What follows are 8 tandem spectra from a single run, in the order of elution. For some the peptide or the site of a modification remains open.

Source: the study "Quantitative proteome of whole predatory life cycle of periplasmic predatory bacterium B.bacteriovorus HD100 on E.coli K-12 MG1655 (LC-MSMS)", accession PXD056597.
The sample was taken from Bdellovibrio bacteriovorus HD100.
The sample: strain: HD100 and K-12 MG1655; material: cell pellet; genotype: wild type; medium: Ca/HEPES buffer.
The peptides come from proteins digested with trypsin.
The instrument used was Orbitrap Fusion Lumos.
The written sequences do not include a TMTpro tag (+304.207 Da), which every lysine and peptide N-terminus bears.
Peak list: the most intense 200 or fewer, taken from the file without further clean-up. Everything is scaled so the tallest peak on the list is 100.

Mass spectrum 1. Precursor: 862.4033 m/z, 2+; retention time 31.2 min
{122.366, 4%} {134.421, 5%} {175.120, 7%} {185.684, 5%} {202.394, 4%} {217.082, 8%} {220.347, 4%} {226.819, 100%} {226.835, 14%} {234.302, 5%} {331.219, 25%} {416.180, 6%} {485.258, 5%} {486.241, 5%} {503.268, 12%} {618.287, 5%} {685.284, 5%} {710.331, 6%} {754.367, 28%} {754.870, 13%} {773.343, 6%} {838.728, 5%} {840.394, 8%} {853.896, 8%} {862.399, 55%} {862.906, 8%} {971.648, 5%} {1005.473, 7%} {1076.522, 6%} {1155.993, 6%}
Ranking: no confident match

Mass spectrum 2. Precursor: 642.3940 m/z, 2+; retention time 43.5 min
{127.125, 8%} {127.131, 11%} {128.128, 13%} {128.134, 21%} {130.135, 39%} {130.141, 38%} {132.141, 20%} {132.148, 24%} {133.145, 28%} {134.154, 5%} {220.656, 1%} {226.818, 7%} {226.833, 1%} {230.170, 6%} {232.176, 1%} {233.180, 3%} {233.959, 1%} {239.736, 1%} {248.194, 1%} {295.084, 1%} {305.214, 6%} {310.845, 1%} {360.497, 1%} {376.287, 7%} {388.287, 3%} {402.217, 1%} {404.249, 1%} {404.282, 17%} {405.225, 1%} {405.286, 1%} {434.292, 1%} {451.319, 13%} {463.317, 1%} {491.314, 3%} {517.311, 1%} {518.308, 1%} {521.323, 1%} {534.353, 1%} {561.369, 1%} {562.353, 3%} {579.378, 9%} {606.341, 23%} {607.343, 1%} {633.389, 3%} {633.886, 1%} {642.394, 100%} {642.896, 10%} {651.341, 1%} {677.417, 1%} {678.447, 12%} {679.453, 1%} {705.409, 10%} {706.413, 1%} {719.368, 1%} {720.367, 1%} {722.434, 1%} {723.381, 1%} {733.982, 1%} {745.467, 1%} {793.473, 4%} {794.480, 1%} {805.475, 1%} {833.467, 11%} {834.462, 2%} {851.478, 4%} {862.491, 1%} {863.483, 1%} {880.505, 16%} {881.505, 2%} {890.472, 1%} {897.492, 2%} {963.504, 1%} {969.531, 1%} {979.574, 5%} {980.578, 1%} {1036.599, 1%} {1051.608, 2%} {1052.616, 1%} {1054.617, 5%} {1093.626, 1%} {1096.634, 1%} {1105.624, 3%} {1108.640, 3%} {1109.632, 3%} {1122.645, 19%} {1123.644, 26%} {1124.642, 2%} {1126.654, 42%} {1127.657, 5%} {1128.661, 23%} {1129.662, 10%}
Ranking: no peptide assigned

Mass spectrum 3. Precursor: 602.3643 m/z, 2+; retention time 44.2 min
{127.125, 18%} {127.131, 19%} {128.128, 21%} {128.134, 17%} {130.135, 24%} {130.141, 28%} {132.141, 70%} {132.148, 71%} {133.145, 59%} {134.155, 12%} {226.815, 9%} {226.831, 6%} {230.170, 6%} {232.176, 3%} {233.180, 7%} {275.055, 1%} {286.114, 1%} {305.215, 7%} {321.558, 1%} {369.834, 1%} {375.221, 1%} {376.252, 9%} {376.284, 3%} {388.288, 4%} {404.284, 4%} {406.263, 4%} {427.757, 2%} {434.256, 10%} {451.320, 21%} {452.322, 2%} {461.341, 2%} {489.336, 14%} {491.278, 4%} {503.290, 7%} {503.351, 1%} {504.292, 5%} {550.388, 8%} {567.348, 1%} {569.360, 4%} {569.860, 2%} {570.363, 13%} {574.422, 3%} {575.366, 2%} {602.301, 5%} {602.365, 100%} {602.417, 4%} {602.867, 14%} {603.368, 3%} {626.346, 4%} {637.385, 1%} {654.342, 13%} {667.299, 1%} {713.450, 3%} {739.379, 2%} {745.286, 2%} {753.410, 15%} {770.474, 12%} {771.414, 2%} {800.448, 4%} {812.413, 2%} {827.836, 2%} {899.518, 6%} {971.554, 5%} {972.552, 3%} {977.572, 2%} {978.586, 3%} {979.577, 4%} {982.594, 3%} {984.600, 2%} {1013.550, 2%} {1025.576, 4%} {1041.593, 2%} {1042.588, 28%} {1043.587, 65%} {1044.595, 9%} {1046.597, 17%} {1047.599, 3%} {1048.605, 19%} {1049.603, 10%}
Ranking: unknown

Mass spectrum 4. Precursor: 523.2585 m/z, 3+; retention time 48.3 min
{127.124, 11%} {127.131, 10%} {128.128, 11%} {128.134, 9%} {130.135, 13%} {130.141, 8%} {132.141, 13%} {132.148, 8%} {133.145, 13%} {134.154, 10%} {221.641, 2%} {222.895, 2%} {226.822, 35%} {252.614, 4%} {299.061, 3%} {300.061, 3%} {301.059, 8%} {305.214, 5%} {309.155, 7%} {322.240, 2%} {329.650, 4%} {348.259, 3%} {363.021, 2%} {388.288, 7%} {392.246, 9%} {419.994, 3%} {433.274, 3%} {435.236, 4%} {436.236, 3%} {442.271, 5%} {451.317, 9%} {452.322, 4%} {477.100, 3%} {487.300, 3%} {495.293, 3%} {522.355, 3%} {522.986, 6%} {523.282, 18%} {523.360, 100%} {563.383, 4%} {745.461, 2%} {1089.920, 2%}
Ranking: no peptide assigned

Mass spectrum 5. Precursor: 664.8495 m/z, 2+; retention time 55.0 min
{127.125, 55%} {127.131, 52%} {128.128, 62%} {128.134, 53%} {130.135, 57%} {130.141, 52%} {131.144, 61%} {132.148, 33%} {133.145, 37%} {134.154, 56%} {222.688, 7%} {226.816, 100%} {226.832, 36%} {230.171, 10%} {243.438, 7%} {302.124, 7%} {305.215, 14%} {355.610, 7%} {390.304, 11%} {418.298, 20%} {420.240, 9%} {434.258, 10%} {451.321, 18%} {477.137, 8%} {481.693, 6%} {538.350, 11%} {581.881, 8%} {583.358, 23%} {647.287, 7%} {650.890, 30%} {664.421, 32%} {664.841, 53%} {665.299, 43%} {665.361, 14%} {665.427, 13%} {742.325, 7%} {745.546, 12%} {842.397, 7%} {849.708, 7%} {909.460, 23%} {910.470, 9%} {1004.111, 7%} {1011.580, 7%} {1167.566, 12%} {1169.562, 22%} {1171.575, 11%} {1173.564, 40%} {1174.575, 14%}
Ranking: unknown

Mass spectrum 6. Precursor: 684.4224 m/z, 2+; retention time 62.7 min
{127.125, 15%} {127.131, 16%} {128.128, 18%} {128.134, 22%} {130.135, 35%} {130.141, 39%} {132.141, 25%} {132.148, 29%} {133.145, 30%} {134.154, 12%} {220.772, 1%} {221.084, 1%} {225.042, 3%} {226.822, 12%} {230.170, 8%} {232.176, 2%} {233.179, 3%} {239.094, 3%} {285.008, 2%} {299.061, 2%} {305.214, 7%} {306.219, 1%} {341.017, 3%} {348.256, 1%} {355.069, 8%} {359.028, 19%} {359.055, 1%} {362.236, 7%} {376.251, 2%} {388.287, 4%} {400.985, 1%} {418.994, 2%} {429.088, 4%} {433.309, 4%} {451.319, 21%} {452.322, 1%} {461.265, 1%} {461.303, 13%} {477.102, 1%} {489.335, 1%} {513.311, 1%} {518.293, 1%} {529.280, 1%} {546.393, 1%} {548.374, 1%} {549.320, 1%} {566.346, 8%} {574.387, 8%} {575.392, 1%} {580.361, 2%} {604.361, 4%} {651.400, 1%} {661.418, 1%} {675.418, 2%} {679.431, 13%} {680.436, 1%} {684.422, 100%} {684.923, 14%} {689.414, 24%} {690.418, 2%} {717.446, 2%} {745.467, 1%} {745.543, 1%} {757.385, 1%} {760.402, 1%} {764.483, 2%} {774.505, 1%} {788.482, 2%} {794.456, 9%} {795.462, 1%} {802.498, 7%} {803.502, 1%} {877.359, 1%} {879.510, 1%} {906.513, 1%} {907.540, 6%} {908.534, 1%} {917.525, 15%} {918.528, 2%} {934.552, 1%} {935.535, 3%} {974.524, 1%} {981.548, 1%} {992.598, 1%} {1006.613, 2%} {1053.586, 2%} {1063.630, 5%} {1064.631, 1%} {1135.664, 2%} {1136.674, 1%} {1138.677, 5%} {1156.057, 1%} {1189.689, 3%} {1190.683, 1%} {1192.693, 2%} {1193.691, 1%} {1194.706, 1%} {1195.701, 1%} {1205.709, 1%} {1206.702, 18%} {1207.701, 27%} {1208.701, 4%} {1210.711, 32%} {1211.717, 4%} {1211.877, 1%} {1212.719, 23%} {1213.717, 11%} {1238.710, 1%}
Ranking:
* GVIDIDK - good, 90%
Mods: only the fixed ones; Precursor mass error: -1.1 ppm
What each peak is:
m/z 451.319: y(1)
m/z 566.346: y(2)
m/z 679.431: y(3)
m/z 794.456: y(4)
m/z 907.540: y(5)
m/z 1006.613: y(6)
m/z 362.236: b(1)
m/z 461.303: b(2)
m/z 574.387: b(3)
m/z 689.414: b(4)
m/z 802.498: b(5)
m/z 917.525: b(6)
m/z 549.320: y(2)-NH3
m/z 661.418: y(3)-H2O
m/z 433.309: a(2)
m/z 546.393: a(3)
m/z 774.505: a(5)
m/z 675.418: precursor-H2O^2
m/z 684.422: precursor^2
m/z 305.214: tag ion
m/z 127.125: reporter ion
m/z 127.131: reporter ion
m/z 128.128: reporter ion
m/z 128.134: reporter ion
m/z 130.135: reporter ion
m/z 130.141: reporter ion
m/z 132.141: reporter ion
m/z 132.148: reporter ion
m/z 133.145: reporter ion
m/z 134.154: reporter ion
m/z 306.219: tag ion M+1
m/z 452.322: y(1) M+1
m/z 575.392: b(3) M+1
m/z 680.436: y(3) M+1
m/z 684.923: precursor^2 M+1
m/z 690.418: b(4) M+1
m/z 795.462: y(4) M+1
m/z 803.502: b(5) M+1
m/z 918.528: b(6) M+1

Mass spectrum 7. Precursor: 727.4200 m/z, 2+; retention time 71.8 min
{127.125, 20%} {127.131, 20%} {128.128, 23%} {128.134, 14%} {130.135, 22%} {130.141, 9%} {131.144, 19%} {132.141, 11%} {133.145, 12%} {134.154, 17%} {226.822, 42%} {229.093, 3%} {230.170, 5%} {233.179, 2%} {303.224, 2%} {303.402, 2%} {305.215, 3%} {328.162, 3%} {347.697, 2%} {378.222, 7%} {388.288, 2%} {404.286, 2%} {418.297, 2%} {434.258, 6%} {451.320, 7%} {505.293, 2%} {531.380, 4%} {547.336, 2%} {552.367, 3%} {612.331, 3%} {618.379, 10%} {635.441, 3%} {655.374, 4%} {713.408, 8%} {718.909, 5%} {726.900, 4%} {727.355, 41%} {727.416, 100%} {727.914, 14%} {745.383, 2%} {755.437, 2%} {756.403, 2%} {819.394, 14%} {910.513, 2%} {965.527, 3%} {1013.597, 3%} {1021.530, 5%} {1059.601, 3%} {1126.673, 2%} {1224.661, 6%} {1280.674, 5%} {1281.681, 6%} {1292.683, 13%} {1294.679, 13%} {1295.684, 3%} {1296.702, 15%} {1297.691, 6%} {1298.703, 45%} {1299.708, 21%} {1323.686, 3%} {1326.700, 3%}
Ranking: no confident match

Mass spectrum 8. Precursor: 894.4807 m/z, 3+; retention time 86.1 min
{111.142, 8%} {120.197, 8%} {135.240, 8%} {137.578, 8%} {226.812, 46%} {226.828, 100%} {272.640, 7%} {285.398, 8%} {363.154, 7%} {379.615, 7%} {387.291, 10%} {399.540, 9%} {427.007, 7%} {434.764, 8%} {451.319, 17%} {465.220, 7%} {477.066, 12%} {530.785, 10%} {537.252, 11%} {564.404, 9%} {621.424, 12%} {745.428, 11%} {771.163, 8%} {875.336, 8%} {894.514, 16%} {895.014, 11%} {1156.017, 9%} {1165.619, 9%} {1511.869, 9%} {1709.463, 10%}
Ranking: no reliable match